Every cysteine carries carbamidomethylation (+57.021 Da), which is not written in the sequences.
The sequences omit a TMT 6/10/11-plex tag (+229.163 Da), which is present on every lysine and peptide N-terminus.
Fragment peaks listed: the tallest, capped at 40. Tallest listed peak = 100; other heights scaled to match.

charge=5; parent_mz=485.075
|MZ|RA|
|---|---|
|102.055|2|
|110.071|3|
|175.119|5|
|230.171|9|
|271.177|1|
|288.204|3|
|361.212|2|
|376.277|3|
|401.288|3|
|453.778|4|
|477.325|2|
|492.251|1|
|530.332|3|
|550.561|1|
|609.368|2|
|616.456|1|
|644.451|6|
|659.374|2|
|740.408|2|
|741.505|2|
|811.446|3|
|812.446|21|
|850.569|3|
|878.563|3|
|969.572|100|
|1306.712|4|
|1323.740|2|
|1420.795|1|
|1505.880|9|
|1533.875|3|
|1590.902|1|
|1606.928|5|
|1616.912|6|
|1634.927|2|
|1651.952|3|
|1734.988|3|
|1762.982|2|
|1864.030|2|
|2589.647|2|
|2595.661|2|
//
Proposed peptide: KGPHCERPLTQEELLR
Conf.: high
Next best: none found
Elemental formula: C99[13C]8H179N29[15N]2O30S
Theoretical neutral mass: 2420.3364 Da
Intensity explained: 35%
Backbone bonds with an ion: 12 of 15
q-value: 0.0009
Protein: Vacuolar protein sorting-associated protein 72 homolog (VPS72, Q15906)
Residues: 159-174
Protein's organism: Homo sapiens
Peak assignments: 102.055 [imm E]; 110.071 [imm H]; 175.119 [y(1)]; 230.171 [whole tag]; 271.177 [y(2)-NH3]; 288.204 [y(2)]; 401.288 [y(3)]; 530.332 [y(4)]; 616.456 [a(2)]; 644.451 [b(2)]; 659.374 [y(5)]; 741.505 [b(3)]; 850.569 [a(4)]; 878.563 [b(4)]; 1306.712 [b(7)-NH3]; 1323.740 [b(7)]; 1420.795 [b(8)]; 1505.880 [a(9)]; 1533.875 [b(9)]; 1606.928 [a(10)]; 1616.912 [b(10)-H2O]; 1634.927 [b(10)]; 1734.988 [a(11)]; 1762.982 [b(11)]

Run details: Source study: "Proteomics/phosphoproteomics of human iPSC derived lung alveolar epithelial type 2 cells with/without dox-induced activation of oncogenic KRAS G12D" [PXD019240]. Sample from Homo sapiens. Recorded for this sample: strain: iPSC line with NKX2-1 GFP and SFTPC tdTomato reporters; material: iPSC-derived alveolar epithelial type 2 cells; genotype: doxycycline-inducible KRAS G12D in AAVS1; extract: whole proteome; tmt mix: doxycycline vs vehicle. Protease for the digest: trypsin. Spectrometer: Q Exactive HF-X. Processing: isotope clusters collapsed and converted to charge 1; other peaks left as measured.